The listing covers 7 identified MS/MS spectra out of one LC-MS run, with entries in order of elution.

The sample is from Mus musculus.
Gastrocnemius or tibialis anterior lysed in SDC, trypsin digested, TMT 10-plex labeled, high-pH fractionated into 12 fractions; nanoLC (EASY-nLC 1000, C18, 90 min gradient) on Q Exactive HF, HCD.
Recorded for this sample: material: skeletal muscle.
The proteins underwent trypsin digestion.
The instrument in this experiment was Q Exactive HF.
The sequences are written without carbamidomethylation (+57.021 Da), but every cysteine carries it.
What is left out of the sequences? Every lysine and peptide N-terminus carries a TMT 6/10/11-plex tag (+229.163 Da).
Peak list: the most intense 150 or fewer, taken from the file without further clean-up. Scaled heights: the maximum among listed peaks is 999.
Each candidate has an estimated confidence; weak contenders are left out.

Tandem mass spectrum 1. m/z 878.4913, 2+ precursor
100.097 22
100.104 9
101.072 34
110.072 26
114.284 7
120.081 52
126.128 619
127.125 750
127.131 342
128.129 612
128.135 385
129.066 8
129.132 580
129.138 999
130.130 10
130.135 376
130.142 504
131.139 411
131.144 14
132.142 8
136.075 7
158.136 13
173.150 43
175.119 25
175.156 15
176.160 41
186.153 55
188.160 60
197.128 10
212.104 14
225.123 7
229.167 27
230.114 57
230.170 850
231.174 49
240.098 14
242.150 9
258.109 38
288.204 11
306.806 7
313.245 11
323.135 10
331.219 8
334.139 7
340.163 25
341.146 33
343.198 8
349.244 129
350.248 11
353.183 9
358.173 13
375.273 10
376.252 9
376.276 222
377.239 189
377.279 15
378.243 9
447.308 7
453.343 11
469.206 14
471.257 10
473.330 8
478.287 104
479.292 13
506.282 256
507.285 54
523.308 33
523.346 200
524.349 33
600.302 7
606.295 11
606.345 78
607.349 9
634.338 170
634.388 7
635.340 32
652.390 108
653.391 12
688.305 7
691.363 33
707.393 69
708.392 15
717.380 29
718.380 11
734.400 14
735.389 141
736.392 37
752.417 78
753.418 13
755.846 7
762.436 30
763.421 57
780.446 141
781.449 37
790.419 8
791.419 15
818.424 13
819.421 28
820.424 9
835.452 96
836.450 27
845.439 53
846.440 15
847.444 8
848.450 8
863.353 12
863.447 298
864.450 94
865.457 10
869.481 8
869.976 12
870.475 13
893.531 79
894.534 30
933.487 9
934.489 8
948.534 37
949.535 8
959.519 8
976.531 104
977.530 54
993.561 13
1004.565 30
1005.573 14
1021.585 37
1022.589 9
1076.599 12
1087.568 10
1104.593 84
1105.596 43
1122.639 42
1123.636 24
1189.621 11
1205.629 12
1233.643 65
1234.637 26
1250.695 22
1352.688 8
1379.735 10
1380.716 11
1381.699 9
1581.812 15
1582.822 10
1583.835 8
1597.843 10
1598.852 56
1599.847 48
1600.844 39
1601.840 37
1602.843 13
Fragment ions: 101.072: imm. Q | 120.081: imm. F | 126.128: reporter | 127.125: reporter | 127.131: reporter | 128.129: reporter | 128.135: reporter | 129.132: reporter | 129.138: reporter | 130.130: reporter | 130.135: reporter | 130.142: reporter | 131.139: reporter | 131.144: reporter | 132.142: reporter M+1 | 212.104: internal QT-H2O | 230.114: internal QT | 230.170: cleaved tag | 231.174: cleaved tag M+1 | 240.098: internal EQ-H2O | 242.150: internal QI | 258.109: internal EQ | 340.163: internal QTQ-H2O | 343.198: internal TQI | 349.244: a1 | 350.248: a1 M+1 | 358.173: internal QTQ | 376.276: y1 | 377.239: b1 | 377.279: y1 M+1 | 378.243: b1 M+1 | 471.257: internal QTQI | 478.287: a2 | 479.292: a2 M+1 | 506.282: b2 | 507.285: b2 M+1 | 523.346: y2 | 524.349: y2 M+1 | 606.345: a3 | 607.349: a3 M+1 | 634.338: b3 | 635.340: b3 M+1 | 652.390: y3 | 653.391: y3 M+1 | 707.393: a4 | 708.392: a4 M+1 | 717.380: b4-H2O | 718.380: b4-H2O M+1 | 735.389: b4 | 736.392: b4 M+1 | 762.436: y4-H2O | 763.421: y4-NH3 | 780.446: y4 | 781.449: y4 M+1 | 835.452: a5 | 836.450: a5 M+1 | 845.439: b5-H2O | 846.440: b5-H2O M+1 | 847.444: b5-H2O M+2 | 848.450: b5-H2O M+3 | 863.447: b5 | 864.450: b5 M+1 | 865.457: b5 M+2 | 869.481: precursor-H2O^2 | 869.976: precursor-NH3^2 | 870.475: precursor-NH3^2 M+1 | 893.531: y5 | 894.534: y5 M+1 | 948.534: a6 | 949.535: a6 M+1 | 976.531: b6 | 977.530: b6 M+1 | 1004.565: y6-NH3 | 1005.573: y6-NH3 M+1 | 1021.585: y6 | 1022.589: y6 M+1 | 1076.599: a7 | 1087.568: b7-NH3 | 1104.593: b7 | 1105.596: b7 M+1 | 1122.639: y7 | 1123.636: y7 M+1 | 1233.643: b8 | 1234.637: b8 M+1 | 1250.695: y8 | 1379.735: y9
Peptide matches:
1) FEQTQIQEFK (confidence 99%)
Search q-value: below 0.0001
Neutral mass: 1754.968 Da

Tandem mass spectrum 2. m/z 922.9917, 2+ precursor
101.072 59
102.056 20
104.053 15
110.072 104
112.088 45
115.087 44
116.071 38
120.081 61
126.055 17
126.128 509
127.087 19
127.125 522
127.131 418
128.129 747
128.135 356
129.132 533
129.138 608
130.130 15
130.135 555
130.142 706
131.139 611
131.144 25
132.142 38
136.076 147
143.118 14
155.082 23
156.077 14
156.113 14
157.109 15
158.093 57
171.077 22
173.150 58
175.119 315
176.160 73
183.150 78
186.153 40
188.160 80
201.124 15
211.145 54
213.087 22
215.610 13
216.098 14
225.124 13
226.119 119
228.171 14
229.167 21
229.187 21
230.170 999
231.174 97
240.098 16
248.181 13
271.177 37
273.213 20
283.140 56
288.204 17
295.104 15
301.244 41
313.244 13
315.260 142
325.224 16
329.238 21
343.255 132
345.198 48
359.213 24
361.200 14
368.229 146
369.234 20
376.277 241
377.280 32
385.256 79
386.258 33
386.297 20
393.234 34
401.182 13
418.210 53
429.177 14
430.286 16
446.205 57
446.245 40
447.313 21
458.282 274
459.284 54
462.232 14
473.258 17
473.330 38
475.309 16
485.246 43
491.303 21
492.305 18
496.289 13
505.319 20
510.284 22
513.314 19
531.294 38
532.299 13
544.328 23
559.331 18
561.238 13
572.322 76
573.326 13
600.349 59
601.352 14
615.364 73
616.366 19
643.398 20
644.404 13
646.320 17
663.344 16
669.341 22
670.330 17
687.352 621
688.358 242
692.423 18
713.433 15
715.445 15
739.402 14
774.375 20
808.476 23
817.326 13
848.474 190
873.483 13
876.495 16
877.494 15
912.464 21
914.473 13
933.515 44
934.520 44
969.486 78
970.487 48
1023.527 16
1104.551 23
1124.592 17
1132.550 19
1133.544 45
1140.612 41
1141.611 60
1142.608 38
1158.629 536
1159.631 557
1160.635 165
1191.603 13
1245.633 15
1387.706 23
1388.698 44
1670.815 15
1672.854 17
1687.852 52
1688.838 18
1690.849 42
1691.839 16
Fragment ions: 101.072: imm. Q | 112.088: imm. R-NH3 | 126.128: reporter | 127.125: reporter | 127.131: reporter | 128.129: reporter | 128.135: reporter | 129.132: reporter | 129.138: reporter | 130.130: reporter | 130.135: reporter | 130.142: reporter | 131.139: reporter | 131.144: reporter | 132.142: reporter M+1 | 136.076: imm. Y | 157.109: y1-H2O | 158.093: y1-NH3 | 175.119: y1 | 183.150: internal PL-CO | 201.124: internal LS | 211.145: internal PL | 213.087: internal DP | 216.098: internal SQ | 226.119: internal PQ | 230.170: cleaved tag | 231.174: cleaved tag M+1 | 271.177: y2-NH3 | 283.140: internal PQG | 288.204: y2 | 315.260: a1 | 343.255: b1 | 368.229: y3-NH3 | 369.234: y3-NH3 M+1 | 385.256: y3 | 386.258: y3 M+1 | 430.286: a2 | 446.205: internal PQGY | 458.282: b2 | 459.284: b2 M+1 | 462.232: internal QGYL | 496.289: y4-NH3 | 513.314: y4 | 531.294: y9^2 | 544.328: a3 | 572.322: b3 | 573.326: b3 M+1 | 600.349: y5 | 601.352: y5 M+1 | 646.320: internal PQGYLS | 669.341: b4-H2O | 670.330: b4-NH3 | 687.352: b4 | 688.358: b4 M+1 | 713.433: y6 | 876.495: y7 | 877.494: y7 M+1 | 912.464: b6 | 914.473: precursor-NH3^2 | 933.515: y8 | 934.520: y8 M+1 | 969.486: b7 | 970.487: b7 M+1 | 1104.551: a8 | 1132.550: b8 | 1140.612: y10-H2O | 1141.611: y10-NH3 | 1142.608: y10-NH3 M+1 | 1158.629: y10 | 1159.631: y10 M+1 | 1160.635: y10 M+2 | 1245.633: b9 | 1387.706: y12
Peptide matches:
1) LDNDPQGYLSQPLR (confidence 99%)
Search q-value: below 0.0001
Organism: Mus musculus
Neutral mass: 1843.969 Da

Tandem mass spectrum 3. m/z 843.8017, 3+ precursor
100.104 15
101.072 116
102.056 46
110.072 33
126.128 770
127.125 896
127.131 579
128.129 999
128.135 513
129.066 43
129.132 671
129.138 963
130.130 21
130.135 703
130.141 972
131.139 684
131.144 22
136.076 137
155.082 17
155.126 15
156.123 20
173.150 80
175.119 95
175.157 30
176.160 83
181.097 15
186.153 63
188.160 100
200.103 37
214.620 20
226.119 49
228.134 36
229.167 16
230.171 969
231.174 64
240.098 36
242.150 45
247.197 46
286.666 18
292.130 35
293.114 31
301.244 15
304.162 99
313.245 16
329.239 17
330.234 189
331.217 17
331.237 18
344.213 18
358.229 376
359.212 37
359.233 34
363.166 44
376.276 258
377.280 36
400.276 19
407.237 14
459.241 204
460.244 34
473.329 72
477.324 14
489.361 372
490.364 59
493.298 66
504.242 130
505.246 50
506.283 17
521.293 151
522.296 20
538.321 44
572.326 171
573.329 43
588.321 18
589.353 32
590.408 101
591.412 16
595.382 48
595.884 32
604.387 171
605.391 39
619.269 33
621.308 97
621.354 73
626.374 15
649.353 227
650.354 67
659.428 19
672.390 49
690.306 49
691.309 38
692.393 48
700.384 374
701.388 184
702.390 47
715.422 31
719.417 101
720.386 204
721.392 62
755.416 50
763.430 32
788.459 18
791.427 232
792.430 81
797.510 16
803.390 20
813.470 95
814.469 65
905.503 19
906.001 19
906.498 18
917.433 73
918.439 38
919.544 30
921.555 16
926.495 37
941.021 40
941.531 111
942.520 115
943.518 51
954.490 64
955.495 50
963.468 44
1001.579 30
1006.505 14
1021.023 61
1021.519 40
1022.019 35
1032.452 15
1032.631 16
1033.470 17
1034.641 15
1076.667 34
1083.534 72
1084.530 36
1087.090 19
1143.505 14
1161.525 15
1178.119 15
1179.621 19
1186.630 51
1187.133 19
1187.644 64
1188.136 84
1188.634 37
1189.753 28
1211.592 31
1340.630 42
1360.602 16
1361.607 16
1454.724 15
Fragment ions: 101.072: imm. Q | 102.056: imm. E | 126.128: reporter | 127.125: reporter | 127.131: reporter | 128.129: reporter | 128.135: reporter | 129.132: reporter | 129.138: reporter | 130.130: reporter | 130.135: reporter | 130.141: reporter | 131.139: reporter | 131.144: reporter | 136.076: imm. Y | 230.171: cleaved tag | 231.174: cleaved tag M+1 | 330.234: a1 | 331.237: a1 M+1 | 358.229: b1 | 359.233: b1 M+1 | 363.166: internal YQA | 376.276: y1 | 377.280: y1 M+1 | 489.361: y2 | 490.364: y2 M+1 | 493.298: a2 | 521.293: b2 | 522.296: b2 M+1 | 588.321: internal KDD | 595.382: y6^2 | 595.884: y6^2 M+1 | 604.387: y3 | 605.391: y3 M+1 | 621.354: a3 | 649.353: b3 | 650.354: b3 M+1 | 692.393: a4 | 715.422: y8-NH3^2 | 719.417: y4 | 720.386: b4 | 721.392: b4 M+1 | 763.430: a5 | 788.459: y9^2 | 791.427: b5 | 792.430: b5 M+1 | 905.503: y11^2 | 906.001: y11^2 M+1 | 906.498: y11^2 M+2 | 926.495: a6 | 941.021: y12^2 | 954.490: b6 | 955.495: b6 M+1 | 1021.023: b13^2 | 1021.519: b13^2 M+1 | 1022.019: b13^2 M+2 | 1076.667: y5 | 1083.534: b7 | 1084.530: b7 M+1 | 1189.753: y6 | 1211.592: b8 | 1340.630: b9
Peptide matches:
1) QYQAAYEQELKDDLK (confidence 99%)
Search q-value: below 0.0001
Organism: Mus musculus
Neutral mass: 2528.383 Da
Probably mixed in: NDLQLQVQAEQDNLADAEER [z=3] - 175.119: y1 | 304.162: y2 | 459.241: b2 | 504.242: y4 | 572.326: b3 | 619.269: y5 | 690.306: y6 | 700.384: b4 | 803.390: y7 | 813.470: b5 | 917.433: y8 | 941.531: b6 | 1360.602: y12

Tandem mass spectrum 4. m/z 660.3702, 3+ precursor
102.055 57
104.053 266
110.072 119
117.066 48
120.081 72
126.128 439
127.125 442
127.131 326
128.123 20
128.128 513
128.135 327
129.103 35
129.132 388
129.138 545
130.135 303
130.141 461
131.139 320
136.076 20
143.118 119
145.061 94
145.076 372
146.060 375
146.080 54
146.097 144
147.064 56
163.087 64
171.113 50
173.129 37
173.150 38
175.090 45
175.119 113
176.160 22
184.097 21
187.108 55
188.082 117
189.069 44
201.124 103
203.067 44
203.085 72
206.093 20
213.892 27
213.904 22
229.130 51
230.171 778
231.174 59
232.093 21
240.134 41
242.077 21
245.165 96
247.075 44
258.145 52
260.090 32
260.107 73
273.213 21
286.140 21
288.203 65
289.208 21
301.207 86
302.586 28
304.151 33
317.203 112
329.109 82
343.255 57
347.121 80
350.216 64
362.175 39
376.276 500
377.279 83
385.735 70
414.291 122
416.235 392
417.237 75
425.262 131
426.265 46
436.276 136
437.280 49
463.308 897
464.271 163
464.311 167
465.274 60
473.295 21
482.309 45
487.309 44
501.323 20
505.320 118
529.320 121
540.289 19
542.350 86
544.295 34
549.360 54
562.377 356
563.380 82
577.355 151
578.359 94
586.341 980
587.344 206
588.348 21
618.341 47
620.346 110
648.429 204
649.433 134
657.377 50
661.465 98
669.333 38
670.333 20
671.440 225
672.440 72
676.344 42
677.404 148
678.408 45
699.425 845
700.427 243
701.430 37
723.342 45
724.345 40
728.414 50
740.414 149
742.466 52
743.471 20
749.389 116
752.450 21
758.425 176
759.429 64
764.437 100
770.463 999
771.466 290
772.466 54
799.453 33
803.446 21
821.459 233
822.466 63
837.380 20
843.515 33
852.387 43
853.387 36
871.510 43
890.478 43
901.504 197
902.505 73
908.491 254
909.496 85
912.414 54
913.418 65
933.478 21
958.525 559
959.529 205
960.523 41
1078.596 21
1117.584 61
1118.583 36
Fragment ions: 104.053: imm. M | 117.066: internal SG-CO | 126.128: reporter | 127.125: reporter | 127.131: reporter | 128.123: reporter | 128.128: reporter | 128.135: reporter | 129.132: reporter | 129.138: reporter | 130.135: reporter | 130.141: reporter | 131.139: reporter | 143.118: internal IG-CO | 145.061: internal SG | 171.113: internal IG | 173.129: internal IS-CO | 175.090: internal AM-CO | 187.108: internal VS | 189.069: internal MG | 201.124: internal IS | 203.067: internal SD | 203.085: internal AM | 230.171: cleaved tag | 231.174: cleaved tag M+1 | 232.093: internal SGS | 240.134: internal GIS-H2O | 242.077: internal GSD-H2O | 258.145: internal GIS | 260.090: internal GSD | 260.107: internal AMG | 273.213: a1 | 286.140: internal DIG | 301.207: b1 | 347.121: internal SGSD | 376.276: y1 | 377.279: y1 M+1 | 416.235: b2 | 417.237: b2 M+1 | 463.308: y2 | 464.311: y2 M+1 | 501.323: a3 | 529.320: b3 | 562.377: y3 | 563.380: y3 M+1 | 586.341: b4 | 587.344: b4 M+1 | 588.348: b4 M+2 | 677.404: y4 | 678.408: y4 M+1 | 699.425: b5 | 700.427: b5 M+1 | 701.430: b5 M+2 | 742.466: a6 | 743.471: a6 M+1 | 752.450: b6-H2O | 764.437: y5 | 770.463: b6 | 771.466: b6 M+1 | 772.466: b6 M+2 | 803.446: y6-H2O | 821.459: y6 | 822.466: y6 M+1 | 890.478: y7-H2O | 901.504: b7 | 902.505: b7 M+1 | 908.491: y7 | 909.496: y7 M+1 | 958.525: b8 | 959.529: b8 M+1 | 1078.596: y9
Peptide matches:
1) ADIGIAMGISGSDVSK (confidence 99%)
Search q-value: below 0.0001
Organism: Mus musculus
Neutral mass: 1978.089 Da

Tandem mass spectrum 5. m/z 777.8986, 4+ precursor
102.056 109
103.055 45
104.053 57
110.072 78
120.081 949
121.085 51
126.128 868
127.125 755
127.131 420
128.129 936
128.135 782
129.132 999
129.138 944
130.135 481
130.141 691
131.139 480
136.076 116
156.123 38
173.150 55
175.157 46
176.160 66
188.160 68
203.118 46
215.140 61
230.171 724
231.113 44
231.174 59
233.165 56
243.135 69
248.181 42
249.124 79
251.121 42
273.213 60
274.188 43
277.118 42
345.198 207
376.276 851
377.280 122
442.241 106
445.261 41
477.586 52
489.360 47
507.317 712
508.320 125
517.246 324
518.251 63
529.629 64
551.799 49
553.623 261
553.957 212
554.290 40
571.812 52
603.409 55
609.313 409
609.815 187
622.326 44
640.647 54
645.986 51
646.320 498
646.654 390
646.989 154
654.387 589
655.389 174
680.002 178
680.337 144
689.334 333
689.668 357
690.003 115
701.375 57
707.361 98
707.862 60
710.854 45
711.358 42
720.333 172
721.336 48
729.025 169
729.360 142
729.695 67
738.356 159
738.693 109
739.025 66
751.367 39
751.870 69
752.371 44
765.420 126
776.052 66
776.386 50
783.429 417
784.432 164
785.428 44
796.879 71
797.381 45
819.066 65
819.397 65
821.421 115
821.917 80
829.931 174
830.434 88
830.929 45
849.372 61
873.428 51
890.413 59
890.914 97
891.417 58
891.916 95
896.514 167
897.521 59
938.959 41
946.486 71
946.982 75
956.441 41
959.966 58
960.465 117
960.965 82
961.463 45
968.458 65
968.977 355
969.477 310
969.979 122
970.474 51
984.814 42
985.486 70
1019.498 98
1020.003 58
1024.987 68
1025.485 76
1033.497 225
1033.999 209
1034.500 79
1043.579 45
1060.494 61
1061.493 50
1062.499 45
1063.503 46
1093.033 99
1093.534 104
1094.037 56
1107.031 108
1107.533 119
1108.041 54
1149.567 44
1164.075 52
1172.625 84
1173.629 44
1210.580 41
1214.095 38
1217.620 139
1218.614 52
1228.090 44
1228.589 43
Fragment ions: 102.056: imm. E | 104.053: imm. M | 120.081: imm. F | 121.085: imm. F M+1 | 126.128: reporter | 127.125: reporter | 127.131: reporter | 128.129: reporter | 128.135: reporter | 129.132: reporter | 129.138: reporter | 130.135: reporter | 130.141: reporter | 131.139: reporter | 136.076: imm. Y | 215.140: internal LE-CO | 230.171: cleaved tag | 231.174: cleaved tag M+1 | 243.135: internal LE | 249.124: internal EF-CO | 277.118: internal EF | 345.198: b1 | 376.276: y1 | 377.280: y1 M+1 | 442.241: internal DGRI | 477.586: b9^3 | 507.317: y2 | 508.320: y2 M+1 | 517.246: b3 | 518.251: b3 M+1 | 551.799: b6^2 | 553.623: b11^3 | 553.957: b11^3 M+1 | 554.290: b11^3 M+2 | 609.313: b7^2 | 609.815: b7^2 M+1 | 646.320: b13^3 | 646.654: b13^3 M+1 | 646.989: b13^3 M+2 | 654.387: y3 | 655.389: y3 M+1 | 689.334: b14^3 | 689.668: b14^3 M+1 | 690.003: b14^3 M+2 | 701.375: internal DKNN | 707.361: b9-NH3^2 | 707.862: b9-NH3^2 M+1 | 738.356: b15^3 | 738.693: b15^3 M+1 | 739.025: b15^3 M+2 | 765.420: y4-H2O | 776.052: b16^3 | 776.386: b16^3 M+1 | 783.429: y4 | 784.432: y4 M+1 | 819.066: b17^3 | 819.397: b17^3 M+1 | 821.421: b11-NH3^2 | 821.917: b11-NH3^2 M+1 | 829.931: b11^2 | 830.434: b11^2 M+1 | 830.929: b11^2 M+2 | 896.514: y5 | 897.521: y5 M+1 | 946.486: y13^2 | 946.982: y13^2 M+1 | 959.966: b13-H2O^2 | 960.465: b13-NH3^2 | 960.965: b13-NH3^2 M+1 | 961.463: b13-NH3^2 M+2 | 968.977: b13^2 | 969.477: b13^2 M+1 | 969.979: b13^2 M+2 | 970.474: b13^2 M+3 | 1024.987: b14-NH3^2 | 1025.485: b14-NH3^2 M+1 | 1033.497: b14^2 | 1033.999: b14^2 M+1 | 1034.500: b14^2 M+2 | 1043.579: y6 | 1107.031: b15^2 | 1107.533: b15^2 M+1 | 1108.041: b15^2 M+2 | 1172.625: y7 | 1173.629: y7 M+1 | 1217.620: b7 | 1218.614: b7 M+1 | 1228.090: b17^2 | 1228.589: b17^2 M+1
Peptide matches:
1) DGDKNNDGRIDYDEFLEFMK (confidence 99%)
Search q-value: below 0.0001
Organism: Mus musculus
Neutral mass: 3107.565 Da

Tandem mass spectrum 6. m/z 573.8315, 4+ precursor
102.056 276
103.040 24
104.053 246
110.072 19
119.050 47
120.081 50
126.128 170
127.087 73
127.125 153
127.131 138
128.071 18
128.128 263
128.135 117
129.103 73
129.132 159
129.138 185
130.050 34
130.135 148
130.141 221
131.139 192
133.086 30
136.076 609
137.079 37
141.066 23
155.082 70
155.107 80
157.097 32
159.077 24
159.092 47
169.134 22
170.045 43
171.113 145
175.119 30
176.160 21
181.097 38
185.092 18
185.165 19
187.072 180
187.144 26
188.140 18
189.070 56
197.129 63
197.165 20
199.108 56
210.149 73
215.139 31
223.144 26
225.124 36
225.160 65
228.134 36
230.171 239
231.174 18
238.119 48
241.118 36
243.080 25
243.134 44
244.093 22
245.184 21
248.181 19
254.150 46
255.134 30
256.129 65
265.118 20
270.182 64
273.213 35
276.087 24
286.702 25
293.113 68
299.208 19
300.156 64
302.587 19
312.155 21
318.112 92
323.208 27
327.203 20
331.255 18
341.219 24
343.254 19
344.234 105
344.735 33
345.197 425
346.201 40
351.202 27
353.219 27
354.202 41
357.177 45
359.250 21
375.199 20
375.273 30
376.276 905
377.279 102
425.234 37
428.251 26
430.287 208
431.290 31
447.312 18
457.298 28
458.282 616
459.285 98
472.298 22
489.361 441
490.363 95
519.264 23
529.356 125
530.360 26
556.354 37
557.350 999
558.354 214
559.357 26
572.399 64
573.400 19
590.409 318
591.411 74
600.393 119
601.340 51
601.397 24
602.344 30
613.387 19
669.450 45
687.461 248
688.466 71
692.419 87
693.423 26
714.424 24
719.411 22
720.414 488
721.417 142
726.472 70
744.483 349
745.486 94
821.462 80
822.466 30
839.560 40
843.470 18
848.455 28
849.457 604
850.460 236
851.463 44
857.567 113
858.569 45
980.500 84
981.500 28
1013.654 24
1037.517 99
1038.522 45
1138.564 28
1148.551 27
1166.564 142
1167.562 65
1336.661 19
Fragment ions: 102.056: imm. E | 104.053: imm. M | 126.128: reporter | 127.087: internal GP-CO | 127.125: reporter | 127.131: reporter | 128.128: reporter | 128.135: reporter | 129.103: internal GV-CO | 129.132: reporter | 129.138: reporter | 130.135: reporter | 130.141: reporter | 131.139: reporter | 136.076: imm. Y | 137.079: imm. Y M+1 | 155.082: internal GP | 157.097: internal GV | 159.077: internal GE-CO | 171.113: internal LG | 181.097: internal PT-H2O | 187.072: internal GE | 187.144: internal TI-CO | 189.070: internal MG | 197.129: internal TI-H2O | 199.108: internal PT | 215.139: internal TI | 225.124: internal EL-H2O | 230.171: cleaved tag | 231.174: cleaved tag M+1 | 238.119: internal GPT-H2O | 243.134: internal EL | 245.184: y2^2 | 256.129: internal GPT | 265.118: internal YE-CO | 270.182: internal LGV | 286.702: y3-H2O^2 | 293.113: internal YE | 300.156: internal GEL | 318.112: internal EMG | 327.203: internal GVLG | 344.234: y4^2 | 344.735: y4^2 M+1 | 345.197: b1 | 346.201: b1 M+1 | 357.177: internal GELG | 359.250: y1-NH3 | 376.276: y1 | 377.279: y1 M+1 | 430.287: a2 | 431.290: a2 M+1 | 458.282: b2 | 459.285: b2 M+1 | 489.361: y2 | 490.363: y2 M+1 | 529.356: a3 | 530.360: a3 M+1 | 557.350: b3 | 558.354: b3 M+1 | 559.357: b3 M+2 | 572.399: y3-H2O | 573.400: y3-H2O M+1 | 590.409: y3 | 591.411: y3 M+1 | 669.450: y4-H2O | 687.461: y4 | 688.466: y4 M+1 | 692.419: a4 | 693.423: a4 M+1 | 720.414: b4 | 721.417: b4 M+1 | 726.472: y5-H2O | 744.483: y5 | 745.486: y5 M+1 | 821.462: a5 | 822.466: a5 M+1 | 839.560: y6-H2O | 849.457: b5 | 850.460: b5 M+1 | 851.463: b5 M+2 | 857.567: y6 | 858.569: y6 M+1 | 980.500: b6 | 981.500: b6 M+1 | 1013.654: y8 | 1037.517: b7 | 1038.522: b7 M+1 | 1138.564: a8 | 1148.551: b8-H2O | 1166.564: b8 | 1167.562: b8 M+1 | 1336.661: b10
Peptide matches:
1) DIVYEMGELGVLGPTIK (confidence 99%)
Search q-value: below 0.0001
Organism: Mus musculus
Neutral mass: 2291.297 Da

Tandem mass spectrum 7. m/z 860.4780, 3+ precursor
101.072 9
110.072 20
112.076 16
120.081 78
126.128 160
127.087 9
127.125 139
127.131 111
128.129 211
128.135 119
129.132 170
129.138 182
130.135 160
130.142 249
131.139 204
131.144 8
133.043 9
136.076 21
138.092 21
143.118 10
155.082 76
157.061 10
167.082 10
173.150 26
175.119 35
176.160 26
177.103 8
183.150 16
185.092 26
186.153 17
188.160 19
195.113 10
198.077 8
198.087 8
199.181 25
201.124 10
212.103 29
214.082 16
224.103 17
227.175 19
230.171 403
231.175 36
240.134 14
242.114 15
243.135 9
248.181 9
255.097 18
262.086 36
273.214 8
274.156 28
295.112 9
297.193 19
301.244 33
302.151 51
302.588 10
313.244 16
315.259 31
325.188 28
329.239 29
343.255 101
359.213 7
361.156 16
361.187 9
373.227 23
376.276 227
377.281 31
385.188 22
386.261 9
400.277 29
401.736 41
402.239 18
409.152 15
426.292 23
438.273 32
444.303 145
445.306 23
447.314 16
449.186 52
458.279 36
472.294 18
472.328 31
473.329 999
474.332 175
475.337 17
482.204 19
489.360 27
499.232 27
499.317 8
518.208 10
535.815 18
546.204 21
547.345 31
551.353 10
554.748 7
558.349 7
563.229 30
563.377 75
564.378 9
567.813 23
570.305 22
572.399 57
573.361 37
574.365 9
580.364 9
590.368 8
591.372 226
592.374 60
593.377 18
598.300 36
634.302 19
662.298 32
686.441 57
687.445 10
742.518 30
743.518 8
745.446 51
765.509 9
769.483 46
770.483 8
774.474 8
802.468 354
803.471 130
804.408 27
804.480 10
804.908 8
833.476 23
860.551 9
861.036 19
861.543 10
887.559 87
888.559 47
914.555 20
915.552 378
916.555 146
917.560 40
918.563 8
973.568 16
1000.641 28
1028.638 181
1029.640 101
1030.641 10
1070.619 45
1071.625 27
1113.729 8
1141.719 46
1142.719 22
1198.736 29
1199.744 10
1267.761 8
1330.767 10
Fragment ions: 120.081: imm. F | 126.128: reporter | 127.087: internal PG-CO | 127.125: reporter | 127.131: reporter | 128.129: reporter | 128.135: reporter | 129.132: reporter | 129.138: reporter | 130.135: reporter | 130.142: reporter | 131.139: reporter | 131.144: reporter | 133.043: imm. C(cam) | 155.082: internal PG | 167.082: internal SP-H2O | 185.092: internal SP | 199.181: internal LL-CO | 212.103: internal PGG | 224.103: internal SPG-H2O | 227.175: internal LL | 230.171: cleaved tag | 231.175: cleaved tag M+1 | 242.114: internal SPG | 262.086: internal M[Oxidation]N | 295.112: internal FM[Oxidation] | 302.151: internal FPG | 315.259: a1 | 325.188: internal PGGL | 343.255: b1 | 361.156: internal M[Oxidation]NV | 376.276: y1 | 377.281: y1 M+1 | 409.152: internal FM[Oxidation]N | 426.292: b2-H2O | 438.273: internal PGGLL | 444.303: b2 | 445.306: b2 M+1 | 449.186: internal PGFM[Oxidation] | 473.329: y2 | 474.332: y2 M+1 | 475.337: y2 M+2 | 535.815: y8-CH4SO^2 | 551.353: internal PGGLLI | 563.229: internal PGFM[Oxidation]N | 563.377: a3 | 564.378: a3 M+1 | 567.813: y8^2 | 572.399: y3 | 573.361: b3-H2O | 574.365: b3-H2O M+1 | 591.372: b3 | 592.374: b3 M+1 | 593.377: b3 M+2 | 662.298: internal PGFM[Oxidation]NV | 686.441: y4 | 687.445: y4 M+1 | 745.446: b5 | 769.483: y5-CH4SO | 770.483: y5-CH4SO M+1 | 774.474: a6 | 802.468: b6 | 803.471: b6 M+1 | 804.480: b6 M+2 | 833.476: y5 | 887.559: a7 | 888.559: a7 M+1 | 915.552: b7 | 916.555: b7 M+1 | 917.560: b7 M+2 | 918.563: b7 M+3 | 973.568: y7-CH4SO | 1000.641: a8 | 1028.638: b8 | 1029.640: b8 M+1 | 1030.641: b8 M+2 | 1070.619: y8-CH4SO | 1071.625: y8-CH4SO M+1 | 1113.729: a9 | 1141.719: b9 | 1142.719: b9 M+1 | 1198.736: b10 | 1199.744: b10 M+1
Peptide matches:
1) LTFPGGLLIGCSPGFM[Oxidation]NVPK (confidence 99%)
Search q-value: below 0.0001
Organism: Mus musculus
Neutral mass: 2578.412 Da